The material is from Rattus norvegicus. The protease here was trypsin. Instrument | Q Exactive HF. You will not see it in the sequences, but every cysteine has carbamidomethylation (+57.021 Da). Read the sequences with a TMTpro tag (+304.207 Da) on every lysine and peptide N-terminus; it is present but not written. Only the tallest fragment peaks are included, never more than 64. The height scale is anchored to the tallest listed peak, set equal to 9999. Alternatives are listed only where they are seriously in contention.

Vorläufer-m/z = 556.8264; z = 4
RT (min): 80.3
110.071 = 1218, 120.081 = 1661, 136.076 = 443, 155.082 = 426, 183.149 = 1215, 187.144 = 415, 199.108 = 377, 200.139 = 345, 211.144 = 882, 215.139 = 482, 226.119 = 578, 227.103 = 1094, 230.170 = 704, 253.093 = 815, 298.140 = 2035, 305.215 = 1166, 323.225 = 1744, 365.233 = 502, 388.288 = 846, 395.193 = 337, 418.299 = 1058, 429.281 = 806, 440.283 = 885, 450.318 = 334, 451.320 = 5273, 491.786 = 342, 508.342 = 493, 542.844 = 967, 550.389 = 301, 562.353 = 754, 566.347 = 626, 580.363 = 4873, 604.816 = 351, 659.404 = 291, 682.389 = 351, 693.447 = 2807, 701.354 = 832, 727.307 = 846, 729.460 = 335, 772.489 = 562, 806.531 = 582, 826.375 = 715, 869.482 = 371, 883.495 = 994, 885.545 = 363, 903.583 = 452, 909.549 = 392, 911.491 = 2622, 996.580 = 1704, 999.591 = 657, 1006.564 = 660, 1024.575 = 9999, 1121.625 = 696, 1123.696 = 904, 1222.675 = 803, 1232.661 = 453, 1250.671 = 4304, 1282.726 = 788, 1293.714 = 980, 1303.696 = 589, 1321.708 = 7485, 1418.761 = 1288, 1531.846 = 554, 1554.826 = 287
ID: DHGSPLLPEAPLLEK (near certain, 99%)
Modified residues: only the fixed ones
Elemental formula: C89[13C]14H168N20[15N]4O29
Monoisotopic mass: 2223.2760 Da
Matched intensity: 72%
Bond coverage: 10 of 14
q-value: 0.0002
Source protein: Receptor-type tyrosine-protein phosphatase N2 (Ptprn2, Q63475)
Observed mass: 2223.276 Da
Residues the ladder does not order: D1-S4, P5-L6
Assigned peaks:
- 1024.575: b7
- 1321.708: b10
- 451.320: y1
- 580.363: y2
- 1250.671: b9
- 693.447: y3
- 911.491: b6
- 298.140: int PEA
- 996.580: a7
- 1418.761: b11
- 110.071: imm(H)
- 183.149: int PL-CO
- 305.215: cleaved tag
- 227.103: int PE
- 883.495: a6
- 1293.714: a10
- 211.144: int PL
- 701.354: b4
- 1222.675: a9
- 562.353: y2-H2O
- 1121.625: b8
- 1006.564: b7-H2O
- 1303.696: b10-H2O
- 806.531: y4
- 1531.846: b12
- 1232.661: b9-H2O
- 903.583: y5
- 199.108: int PE-CO
- 395.193: int PEAP